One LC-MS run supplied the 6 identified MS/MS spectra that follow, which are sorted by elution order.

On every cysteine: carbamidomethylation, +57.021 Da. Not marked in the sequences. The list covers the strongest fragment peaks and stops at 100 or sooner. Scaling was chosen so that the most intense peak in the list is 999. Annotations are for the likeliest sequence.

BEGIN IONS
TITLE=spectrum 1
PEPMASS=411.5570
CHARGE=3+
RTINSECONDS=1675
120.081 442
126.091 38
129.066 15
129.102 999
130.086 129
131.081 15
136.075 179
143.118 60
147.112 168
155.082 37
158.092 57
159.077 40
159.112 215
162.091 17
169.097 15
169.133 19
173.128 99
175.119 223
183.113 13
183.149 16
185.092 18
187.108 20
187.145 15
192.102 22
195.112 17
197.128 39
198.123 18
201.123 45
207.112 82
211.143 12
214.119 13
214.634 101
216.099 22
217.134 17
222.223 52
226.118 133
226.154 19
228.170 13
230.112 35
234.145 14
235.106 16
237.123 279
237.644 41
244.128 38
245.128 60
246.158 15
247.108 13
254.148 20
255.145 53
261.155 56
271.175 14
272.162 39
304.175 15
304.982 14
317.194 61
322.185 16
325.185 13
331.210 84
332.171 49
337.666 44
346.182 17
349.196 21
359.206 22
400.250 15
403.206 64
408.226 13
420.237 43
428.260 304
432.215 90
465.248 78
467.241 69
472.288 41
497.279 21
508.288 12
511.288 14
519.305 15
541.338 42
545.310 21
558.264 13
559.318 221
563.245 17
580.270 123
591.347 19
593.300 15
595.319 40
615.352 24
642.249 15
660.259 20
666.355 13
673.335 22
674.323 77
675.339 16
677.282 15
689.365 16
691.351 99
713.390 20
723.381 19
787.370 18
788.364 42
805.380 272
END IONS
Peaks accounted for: 147.112 is y1 +K, 261.155 is y2 +N, 131.081 is y2++, 408.226 is y3 +F, 465.248 is y4 +G, 580.270 is y5 +N(deam), 805.380 is y7 +PQ, 467.241 is y8++ +K, 201.123 is b2 +IS, 129.102 is y1-H2O, 130.086 is y1-NH3, 244.128 is y2-NH3, 563.245 is y5-NH3, 183.113 is b2-H2O, 173.128 is a2, 120.081 is F immonium
Ranked matches:
  ISVKPQN(deam)GFNK - 99%
Mass error: -5.6 ppm; Protein match: SWI/SNF-related matrix-associated actin-dependent regulator of chromatin subfamily A containing DEAD/H box 1 (Smarcad1, Q04692); Residues: 327-337; Taxon: Mus musculus; Neutral mass: 1231.649 Da

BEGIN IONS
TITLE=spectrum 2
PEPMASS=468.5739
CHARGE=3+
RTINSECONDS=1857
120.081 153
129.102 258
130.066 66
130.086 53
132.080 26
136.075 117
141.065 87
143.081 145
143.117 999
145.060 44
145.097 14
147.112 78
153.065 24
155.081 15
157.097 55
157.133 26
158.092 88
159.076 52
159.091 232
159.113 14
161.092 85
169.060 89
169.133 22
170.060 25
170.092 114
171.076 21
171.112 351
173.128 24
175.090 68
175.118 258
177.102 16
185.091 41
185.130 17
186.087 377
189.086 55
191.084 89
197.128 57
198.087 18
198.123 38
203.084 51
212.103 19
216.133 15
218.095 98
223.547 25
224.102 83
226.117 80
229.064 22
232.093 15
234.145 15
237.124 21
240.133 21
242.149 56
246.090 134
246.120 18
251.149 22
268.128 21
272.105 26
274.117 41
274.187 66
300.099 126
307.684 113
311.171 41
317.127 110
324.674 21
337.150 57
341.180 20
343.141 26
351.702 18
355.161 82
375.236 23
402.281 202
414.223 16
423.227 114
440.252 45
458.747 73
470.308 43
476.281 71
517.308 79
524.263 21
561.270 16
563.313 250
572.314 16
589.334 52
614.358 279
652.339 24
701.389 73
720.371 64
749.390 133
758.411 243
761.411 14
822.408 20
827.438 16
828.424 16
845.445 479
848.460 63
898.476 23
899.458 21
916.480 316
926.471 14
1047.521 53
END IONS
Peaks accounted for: 175.118 is y1 +R, 274.187 is y2 +V, 402.281 is y3 +K, 517.308 is y4 +D, 614.358 is y5 +P, 307.684 is y5++, 701.389 is y6 +S, 758.411 is y7 +G, 845.445 is y8 +S, 423.227 is y8++, 916.480 is y9 +A, 458.747 is y9++, 1047.521 is y10 +M, 524.263 is y10++, 171.112 is b2 +GL, 242.149 is b3 +A, 158.092 is y1-NH3, 827.438 is y8-H2O, 828.424 is y8-NH3, 414.223 is y8-H2O++, 898.476 is y9-H2O, 899.458 is y9-NH3, 143.117 is a2, 141.065 is int. AS-H2O, 145.060 is int. SG, 157.097 is int. SP-CO, 159.076 is int. AS, 175.090 is int. MA-CO, 185.091 is int. SP, 186.087 is int. AN, 203.084 is int. MA, 218.095 is int. NM-CO, 232.093 is int. SGS, 246.090 is int. NM, 317.127 is int. ANM, 341.180 is int. PDK, 440.252 is int. PDKV
Ranked matches:
  GLANMASGSPDKVR via the M+1 peak - 99%
Protein match: Maestro heat-like repeat-containing protein family member 1 (Mroh1, E0CZ22); Residues: 1385-1398; Taxon: Mus musculus; Neutral mass: 1402.700 Da (M+1 peak)

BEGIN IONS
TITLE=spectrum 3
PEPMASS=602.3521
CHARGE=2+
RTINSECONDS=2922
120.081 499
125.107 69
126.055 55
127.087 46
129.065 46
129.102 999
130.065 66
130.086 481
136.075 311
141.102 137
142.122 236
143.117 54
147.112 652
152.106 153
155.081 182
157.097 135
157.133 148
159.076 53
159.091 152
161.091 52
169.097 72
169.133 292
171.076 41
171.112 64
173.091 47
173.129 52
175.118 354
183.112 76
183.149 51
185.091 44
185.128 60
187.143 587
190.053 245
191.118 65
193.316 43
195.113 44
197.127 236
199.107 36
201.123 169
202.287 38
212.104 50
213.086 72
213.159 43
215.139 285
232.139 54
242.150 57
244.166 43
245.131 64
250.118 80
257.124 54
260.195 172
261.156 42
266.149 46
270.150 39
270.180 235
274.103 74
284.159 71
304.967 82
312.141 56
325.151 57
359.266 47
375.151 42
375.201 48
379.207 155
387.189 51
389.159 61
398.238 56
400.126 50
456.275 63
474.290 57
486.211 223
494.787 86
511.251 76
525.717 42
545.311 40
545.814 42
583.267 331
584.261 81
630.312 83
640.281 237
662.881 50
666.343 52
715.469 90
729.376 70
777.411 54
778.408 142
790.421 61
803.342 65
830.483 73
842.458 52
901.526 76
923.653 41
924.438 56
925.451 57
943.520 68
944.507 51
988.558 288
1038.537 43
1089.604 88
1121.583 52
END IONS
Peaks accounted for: 147.112 is y1 +K, 260.195 is y2 +I, 359.266 is y3 +V, 474.290 is y4 +D, 715.469 is y6 +LK, 830.483 is y7 +D, 901.526 is y8 +A, 988.558 is y9 +S, 494.787 is y9++, 1089.604 is y10 +T, 545.311 is y10++, 215.139 is b2 +LT, 943.520 is b9, 129.102 is y1-H2O, 130.086 is y1-NH3, 456.275 is y4-H2O, 197.127 is b2-H2O, 284.159 is b3-H2O, 187.143 is a2, 274.103 is int. SAD, 375.151 is int. TSAD, 387.189 is int. SADL, 545.814 is y10++ isotope
Ranked matches:
  LTSADLKDVIK via the M+1 peak - 99%
Protein match: Cytoplasmic dynein 2 heavy chain 1 (Dync2h1, Q45VK7); Residues: 2602-2612; Taxon: Mus musculus; Neutral mass: 1202.690 Da (M+1 peak)

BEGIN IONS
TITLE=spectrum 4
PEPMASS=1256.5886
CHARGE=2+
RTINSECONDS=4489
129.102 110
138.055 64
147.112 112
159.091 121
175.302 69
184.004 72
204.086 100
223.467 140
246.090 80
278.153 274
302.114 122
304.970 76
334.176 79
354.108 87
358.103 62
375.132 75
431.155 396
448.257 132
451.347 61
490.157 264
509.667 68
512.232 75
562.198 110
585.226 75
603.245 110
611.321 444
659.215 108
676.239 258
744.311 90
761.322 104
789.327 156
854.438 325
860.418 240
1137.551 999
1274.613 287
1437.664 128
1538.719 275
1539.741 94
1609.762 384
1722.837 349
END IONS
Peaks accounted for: 147.112 is y1 +K, 278.153 is y2 +M, 448.257 is y4 +GL, 611.321 is y5 +Y, 854.438 is y7 +KD, 1137.551 is y10 +PAD, 1274.613 is y11 +H, 1437.664 is y12 +Y, 1538.719 is y13 +T, 1609.762 is y14 +A, 1722.837 is y15 +L, 302.114 is b2 +WD, 431.155 is b3 +E, 562.198 is b4 +M, 676.239 is b5 +N, 789.327 is b6 +I, 129.102 is y1-H2O, 659.215 is b5-NH3, 761.322 is a6, 246.090 is int. MN, 334.176 is int. YGL, 375.132 is int. EMN, 490.157 is int. DEMN, 159.091 is W immonium
Ranked matches:
  WDEMNILATYHPADKDYGLMK via the M+1 peak - 99%
Protein match: Protein phosphatase inhibitor 2 (Ppp1r2, Q9DCL8); Residues: 48-68; Taxon: Mus musculus; Neutral mass: 2511.163 Da (M+1 peak)

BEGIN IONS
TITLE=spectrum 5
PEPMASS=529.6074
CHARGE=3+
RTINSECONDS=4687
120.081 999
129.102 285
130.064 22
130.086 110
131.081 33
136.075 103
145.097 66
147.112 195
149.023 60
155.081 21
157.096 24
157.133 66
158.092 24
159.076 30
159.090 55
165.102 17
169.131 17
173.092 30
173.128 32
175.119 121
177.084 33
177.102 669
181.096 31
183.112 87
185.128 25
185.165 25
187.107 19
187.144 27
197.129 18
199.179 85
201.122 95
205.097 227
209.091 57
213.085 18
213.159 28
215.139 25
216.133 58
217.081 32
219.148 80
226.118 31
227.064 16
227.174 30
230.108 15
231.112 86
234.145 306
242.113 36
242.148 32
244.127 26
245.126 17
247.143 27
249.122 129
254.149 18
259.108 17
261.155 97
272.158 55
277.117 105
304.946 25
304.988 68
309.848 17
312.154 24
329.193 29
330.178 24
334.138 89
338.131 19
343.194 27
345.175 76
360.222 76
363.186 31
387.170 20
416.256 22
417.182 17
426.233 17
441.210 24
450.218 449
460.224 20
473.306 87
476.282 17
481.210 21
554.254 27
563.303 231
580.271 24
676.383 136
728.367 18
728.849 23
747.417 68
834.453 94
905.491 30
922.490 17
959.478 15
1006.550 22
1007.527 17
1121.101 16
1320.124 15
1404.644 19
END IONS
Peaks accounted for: 147.112 is y1 +K, 234.145 is y2 +S, 363.186 is y3 +E, 450.218 is y4 +S, 563.303 is y5 +I, 676.383 is y6 +L, 747.417 is y7 +A, 834.453 is y8 +S, 905.491 is y9 +A, 1006.550 is y10 +T, 205.097 is b2 +GF, 334.138 is b3 +E, 481.210 is b4 +F, 580.271 is b5 +V, 129.102 is y1-H2O, 130.086 is y1-NH3, 216.133 is y2-H2O, 345.175 is y3-H2O, 173.092 is y3-H2O++, 177.102 is a2, 131.081 is int. AS-CO, 157.133 is int. AL-CO, 159.076 is int. AS, 173.128 is int. VT-CO, 183.112 is int. VT-H2O, 185.128 is int. AL, 199.179 is int. LI-CO, 201.122 is int. VT, 217.081 is int. SE, 219.148 is int. FV-CO, 227.174 is int. LI, 247.143 is int. FV, 249.122 is int. FE-CO, 254.149 is int. VTA-H2O, 259.108 is int. FE-H2O, 272.158 is int. VTA, 277.117 is int. FE, 343.194 is int. ASAL, 120.081 is F immonium
Ranked matches:
  GFEFVTASALISESK via the M+1 peak - 99%
Protein match: Protein SON (Son, Q9QX47); Residues: 1638-1652; Taxon: Mus musculus; Neutral mass: 1585.800 Da (M+1 peak)

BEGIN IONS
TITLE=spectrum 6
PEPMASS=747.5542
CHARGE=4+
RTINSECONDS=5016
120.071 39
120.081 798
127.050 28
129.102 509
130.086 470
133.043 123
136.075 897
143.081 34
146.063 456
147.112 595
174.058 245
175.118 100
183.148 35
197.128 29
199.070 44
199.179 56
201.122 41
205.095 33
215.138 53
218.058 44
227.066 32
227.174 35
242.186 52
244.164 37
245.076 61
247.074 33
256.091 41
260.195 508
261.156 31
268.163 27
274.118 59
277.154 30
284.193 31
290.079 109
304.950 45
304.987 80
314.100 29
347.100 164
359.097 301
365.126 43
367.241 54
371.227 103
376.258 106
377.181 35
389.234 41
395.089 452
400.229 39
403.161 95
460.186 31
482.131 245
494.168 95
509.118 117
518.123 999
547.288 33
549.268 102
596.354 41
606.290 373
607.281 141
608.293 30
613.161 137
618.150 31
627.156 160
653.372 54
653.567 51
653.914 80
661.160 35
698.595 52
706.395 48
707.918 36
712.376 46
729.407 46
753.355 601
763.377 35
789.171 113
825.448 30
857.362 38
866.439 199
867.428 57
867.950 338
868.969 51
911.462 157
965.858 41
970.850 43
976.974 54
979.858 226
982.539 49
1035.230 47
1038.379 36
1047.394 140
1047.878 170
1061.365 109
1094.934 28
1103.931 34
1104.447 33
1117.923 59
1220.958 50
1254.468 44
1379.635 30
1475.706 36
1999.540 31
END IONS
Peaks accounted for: 147.112 is y1 +K, 260.195 is y2 +L, 389.234 is y3 +E, 549.268 is y4 +C, 606.290 is y5 +G, 753.355 is y6 +F, 377.181 is y6++, 866.439 is y7 +L, 867.950 is y14++, 911.462 is y15++ +S, 976.974 is y16++ +M, 789.171 is b6, 1035.230 is b8 +MD, 979.858 is b16++, 1061.365 is b17++ +Y, 1117.923 is b18++ +L, 129.102 is y1-H2O, 130.086 is y1-NH3, 242.186 is y2-H2O, 371.227 is y3-H2O, 970.850 is b16-H2O++, 205.095 is int. FG, 218.058 is int. GC, 227.066 is int. ED-H2O, 245.076 is int. ED, 247.074 is int. MD, 261.156 is int. LF, 277.154 is int. YL, 290.079 is int. CE, 347.100 is int. GCE, 365.126 is int. FGC, 367.241 is int. PLR, 403.161 is int. CEL, 460.186 is int. GCEL, 494.168 is int. FGCE, 706.395 is int. PLRPQN, 763.377 is int. PQNYLF, 120.081 is F immonium, 133.043 is C(cam) immonium, 136.075 is Y immonium
Ranked matches:
  MEDS(ph)MDMDMSPLRPQNYLFGCELK - 90%
Mass error: -6.8 ppm; Protein match: Nucleophosmin (Npm1, Q61937); Residues: 1-24; Taxon: Mus musculus; Neutral mass: 2986.188 Da

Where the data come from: The sample comes from Mus musculus. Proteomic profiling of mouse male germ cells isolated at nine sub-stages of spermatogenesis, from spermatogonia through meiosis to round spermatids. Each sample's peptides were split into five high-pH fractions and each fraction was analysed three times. Recorded for this sample: material: male germ cells; fraction: fraction 3. Enzymatic digestion was performed using trypsin. Instrument: Q Exactive HF; fragmentation: HCD.